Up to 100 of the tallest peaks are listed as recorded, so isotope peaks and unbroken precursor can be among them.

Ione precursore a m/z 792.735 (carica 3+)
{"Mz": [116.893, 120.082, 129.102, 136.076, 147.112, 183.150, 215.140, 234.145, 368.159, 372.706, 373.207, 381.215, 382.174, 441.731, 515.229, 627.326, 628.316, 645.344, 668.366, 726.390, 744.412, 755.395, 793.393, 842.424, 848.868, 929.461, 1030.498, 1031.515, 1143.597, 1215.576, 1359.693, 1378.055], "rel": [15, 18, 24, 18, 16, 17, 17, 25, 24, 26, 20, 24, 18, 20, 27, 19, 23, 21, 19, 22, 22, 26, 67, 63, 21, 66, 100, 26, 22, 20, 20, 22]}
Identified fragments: 1030.498 = y10 | 929.461 = y9 | 842.424 = y8 | 515.229 = b4-NH3 | 755.395 = y7 | 234.145 = y2 | 368.159 = b3-NH3 | 381.215 = y3 | 129.102 = y1-H2O | 628.316 = b5-NH3 | 1143.597 = y11 | 726.390 = b6-H2O | 744.412 = b6 | 645.344 = b5 | 1359.693 = y13 | 373.207 = internal VSSV | 668.366 = y6 | 627.326 = b5-H2O | 120.082 = Imm-F | 215.140 = internal LT | 147.112 = y1
Proposed sequence: QQQFLVSSVSELTSSSSSLFSK [secure, 99%]
Modifications: none
From protein: type I protein arginine methyltransferase (LOC101259821, A0A3Q7JEW6)
Neutral mass: 2375.183 Da

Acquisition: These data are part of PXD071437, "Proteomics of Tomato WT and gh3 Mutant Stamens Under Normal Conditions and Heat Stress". The sample is from Solanum lycopersicum. Conditions of this sample: strain: Micro-Tom; material: stamens from 10 mm floral buds. The sample was digested using trypsin. Instrument: Q Exactive.